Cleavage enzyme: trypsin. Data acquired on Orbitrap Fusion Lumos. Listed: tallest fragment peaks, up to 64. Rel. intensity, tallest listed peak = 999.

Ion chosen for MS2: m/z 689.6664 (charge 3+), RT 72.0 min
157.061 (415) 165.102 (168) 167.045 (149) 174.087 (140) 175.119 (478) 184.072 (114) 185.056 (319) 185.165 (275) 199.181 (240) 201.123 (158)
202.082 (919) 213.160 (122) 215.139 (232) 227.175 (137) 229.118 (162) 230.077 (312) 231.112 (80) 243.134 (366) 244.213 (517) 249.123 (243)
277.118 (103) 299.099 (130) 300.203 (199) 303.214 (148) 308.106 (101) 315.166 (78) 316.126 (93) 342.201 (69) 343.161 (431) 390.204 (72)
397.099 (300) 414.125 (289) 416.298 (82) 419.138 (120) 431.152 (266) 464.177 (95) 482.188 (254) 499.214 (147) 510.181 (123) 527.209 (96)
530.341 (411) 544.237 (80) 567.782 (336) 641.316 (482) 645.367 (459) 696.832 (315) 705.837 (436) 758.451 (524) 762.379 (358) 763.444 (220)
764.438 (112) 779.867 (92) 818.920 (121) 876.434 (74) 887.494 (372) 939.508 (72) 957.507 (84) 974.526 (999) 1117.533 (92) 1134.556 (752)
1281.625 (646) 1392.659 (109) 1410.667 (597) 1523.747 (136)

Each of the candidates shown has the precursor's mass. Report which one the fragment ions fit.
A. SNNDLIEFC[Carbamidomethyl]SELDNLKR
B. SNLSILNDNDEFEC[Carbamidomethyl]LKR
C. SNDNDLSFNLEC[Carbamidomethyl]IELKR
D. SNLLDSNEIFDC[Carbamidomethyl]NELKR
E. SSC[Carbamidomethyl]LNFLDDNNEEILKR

Final answer: A, SNNDLIEFC[Carbamidomethyl]SELDNLKR. b and y ions with a match: 22 for A, 5 for B, 6 for C, 5 for D and 3 for E.

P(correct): 99%
Assigned peaks: 175.12 is y(1)+ | 303.21 is y(2)+ | 416.30 is y(3)+ | 530.34 is y(4)+ | 645.37 is y(5)+ | 758.45 is y(6)+ | 887.49 is y(7)+ | 974.53 is y(8)+ | 1134.56 is y(9)+ | 567.78 is y(9)++ | 1281.63 is y(10)+ | 641.32 is y(10)++ | 1410.67 is y(11)+ | 705.84 is y(11)++ | 1523.75 is y(12)+ | 762.38 is y(12)++ | 818.92 is y(13)++ | 876.43 is y(14)++ | 202.08 is b(2)+ | 316.13 is b(3)+ | 431.15 is b(4)+ | 544.24 is b(5)+ | 957.51 is y(8)-NH3+ | 1117.53 is y(9)-NH3+ | 1392.66 is y(11)-H2O+ | 696.83 is y(11)-H2O++ | 184.07 is b(2)-H2O+ | 185.06 is b(2)-NH3+ | 299.10 is b(3)-NH3+ | 414.13 is b(4)-NH3+ | 527.21 is b(5)-NH3+ | 174.09 is a(2)+ | 199.18 is int(LI-CO) | 201.12 is int(DL-CO) | 215.14 is int(IE-CO) | 227.18 is int(LI) | 229.12 is int(DL) | 230.08 is int(ND) | 243.13 is int(IE) | 249.12 is int(EF-CO) | 277.12 is int(EF) | 308.11 is int(FC[Carbamidomethyl]) | 342.20 is int(DLI) | 343.16 is int(NDL) | 390.20 is int(IEF)